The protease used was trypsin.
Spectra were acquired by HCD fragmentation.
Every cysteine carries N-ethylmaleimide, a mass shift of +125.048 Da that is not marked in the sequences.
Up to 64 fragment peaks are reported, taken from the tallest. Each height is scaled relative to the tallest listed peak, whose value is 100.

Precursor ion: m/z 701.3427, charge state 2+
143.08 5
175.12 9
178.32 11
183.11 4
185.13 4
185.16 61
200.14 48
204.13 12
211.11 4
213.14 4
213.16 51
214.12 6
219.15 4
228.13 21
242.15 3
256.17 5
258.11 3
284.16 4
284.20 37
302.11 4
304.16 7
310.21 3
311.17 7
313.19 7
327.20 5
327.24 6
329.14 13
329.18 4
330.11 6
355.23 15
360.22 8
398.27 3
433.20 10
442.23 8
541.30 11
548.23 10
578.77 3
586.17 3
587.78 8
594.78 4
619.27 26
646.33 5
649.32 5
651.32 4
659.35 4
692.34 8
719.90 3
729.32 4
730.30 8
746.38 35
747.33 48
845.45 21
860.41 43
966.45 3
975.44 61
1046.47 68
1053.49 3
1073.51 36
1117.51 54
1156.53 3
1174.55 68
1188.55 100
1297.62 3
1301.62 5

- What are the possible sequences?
  NLTCVSNNAGVGK
Certainty: firm, 99%
Close rivals: n/a

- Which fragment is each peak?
  200.14 a2, 204.13 y2, 211.11 b2-NH3, 214.12 int(GVG), 228.13 b2, 311.17 b3-H2O, 329.18 b3, 360.22 y4, 578.77 y11-H2O^2, 587.78 y11^2, 659.35 y7, 692.34 p-H2O^2, 746.38 y8, 845.45 y9, 1073.51 y10, 1156.53 y11-H2O, 1174.55 y11
Probable co-eluting peptide: VLAAADIQADEER, 2+, precursor 700.85. Ions: 175.12 y1, 213.16 b2, 284.20 b3, 304.16 y2, 355.23 b4, 433.20 y3, 541.30 b6, 548.23 y4, 619.27 y5, 747.33 y6, 860.41 y7, 975.44 y8, 1046.47 y9, 1117.51 y10, 1188.55 y11